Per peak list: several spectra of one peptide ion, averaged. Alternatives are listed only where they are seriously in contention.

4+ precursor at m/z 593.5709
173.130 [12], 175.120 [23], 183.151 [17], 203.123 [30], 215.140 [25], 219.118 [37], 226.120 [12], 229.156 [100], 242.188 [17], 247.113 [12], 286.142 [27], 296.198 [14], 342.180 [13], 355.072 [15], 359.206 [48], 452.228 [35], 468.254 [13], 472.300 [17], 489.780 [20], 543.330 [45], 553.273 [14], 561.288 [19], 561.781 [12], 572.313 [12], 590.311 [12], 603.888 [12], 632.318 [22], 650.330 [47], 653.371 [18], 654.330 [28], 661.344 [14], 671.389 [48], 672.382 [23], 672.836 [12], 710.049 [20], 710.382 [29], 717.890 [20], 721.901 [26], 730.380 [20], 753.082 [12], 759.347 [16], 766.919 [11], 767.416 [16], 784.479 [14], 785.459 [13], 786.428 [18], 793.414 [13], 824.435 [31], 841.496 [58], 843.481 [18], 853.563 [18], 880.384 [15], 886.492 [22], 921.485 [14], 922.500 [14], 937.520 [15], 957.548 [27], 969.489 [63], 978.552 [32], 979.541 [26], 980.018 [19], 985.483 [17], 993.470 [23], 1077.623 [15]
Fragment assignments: 175.120 is y1 +R; 452.228 is y4 +GYG; 553.273 is y5 +T; 650.330 is y6 +P; 880.384 is y8 +DD; 993.470 is y9 +L; 561.288 is y10(2+) +K; 661.344 is y12(2+) +TV; 717.890 is y13(2+) +L; 654.330 is b7; 767.416 is b8 +I; 824.435 is b9 +G; 937.520 is b10 +L; 632.318 is y6-18; 561.781 is y10(2+) iso1
Top candidate: DAKPQGGIGLLTVKLDDPTGYGR
Probability: 99%
Calculated mass: 2370.2543 Da; Bonds covered: 12 of 22; Protein match: Bifunctional protein GlmU (glmU, P0ACC7); Residues the ladder does not order: D1-G7, T12-V13, G20-G22

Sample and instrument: Organism(s): Escherichia coli. Acquired with HCD fragmentation.